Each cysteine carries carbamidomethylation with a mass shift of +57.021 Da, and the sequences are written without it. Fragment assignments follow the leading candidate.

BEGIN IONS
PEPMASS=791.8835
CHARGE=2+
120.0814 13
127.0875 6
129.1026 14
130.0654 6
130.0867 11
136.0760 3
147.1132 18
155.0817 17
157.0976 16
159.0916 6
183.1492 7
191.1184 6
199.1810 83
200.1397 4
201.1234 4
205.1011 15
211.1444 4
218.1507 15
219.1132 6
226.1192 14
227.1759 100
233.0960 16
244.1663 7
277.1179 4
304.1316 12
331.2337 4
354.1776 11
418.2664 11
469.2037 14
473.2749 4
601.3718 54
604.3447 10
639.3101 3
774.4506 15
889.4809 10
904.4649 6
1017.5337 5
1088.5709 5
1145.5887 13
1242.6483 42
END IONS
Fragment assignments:
147.1132	y1 +K
601.3718	y5
904.4649	y8 +GMD
233.0960	b2 +TM
304.1316	b3 +A
129.1026	y1-H2O
130.0867	y1-NH3
205.1011	a2
120.0814	imm. F
Best match: TMAFEVGMDPPFLK
Estimated confidence: very likely
Chemical formula: C73H111N15O20S2; Theoretical neutral mass: 1581.7571 Da; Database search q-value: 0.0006; Source protein: Phosphoketolase (SMACR_06396, A0A8S8ZI62); Organism: Sordaria macrospora; Order not shown by the fragments: T1-M2, F4-V6, G7-D9, P10-L13

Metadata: Species of origin: Sordaria macrospora. The peptides result from digestion with trypsin. Instrument used: Q Exactive HF. Where isotope peaks gave a fragment's charge, it was converted to its singly charged m/z.